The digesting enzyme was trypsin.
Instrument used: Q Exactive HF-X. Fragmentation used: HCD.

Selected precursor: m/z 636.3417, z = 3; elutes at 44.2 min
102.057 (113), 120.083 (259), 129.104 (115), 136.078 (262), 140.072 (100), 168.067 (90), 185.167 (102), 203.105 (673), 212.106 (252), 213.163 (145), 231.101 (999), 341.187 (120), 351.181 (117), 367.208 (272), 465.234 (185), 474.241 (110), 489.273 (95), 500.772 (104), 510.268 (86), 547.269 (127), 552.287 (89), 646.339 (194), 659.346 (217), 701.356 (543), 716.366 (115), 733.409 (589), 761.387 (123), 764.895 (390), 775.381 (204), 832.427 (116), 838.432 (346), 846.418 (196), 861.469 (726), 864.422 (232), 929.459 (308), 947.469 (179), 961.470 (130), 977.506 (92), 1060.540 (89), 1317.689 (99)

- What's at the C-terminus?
  R (arginine).

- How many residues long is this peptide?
  Residue count: 17.

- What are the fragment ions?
  102.057 → E immonium
120.083 → F immonium
136.078 → Y immonium
367.208 → y6++
465.234 → b8-H2O++
474.241 → b8++
547.269 → b4
552.287 → b10++
646.339 → b5
733.409 → y6
775.381 → b6
846.418 → b7
861.469 → y8
929.459 → b8-H2O
947.469 → b8

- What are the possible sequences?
  REFNVEATVGAPQVAYR [99%]
Probably co-isolated: TEFPNPDKIYPDENVK, charge 3, m/z 635.99; its peaks: b2 231.101, y4 489.273, y6 701.356, y7 864.422, y8 977.506, y11 1317.689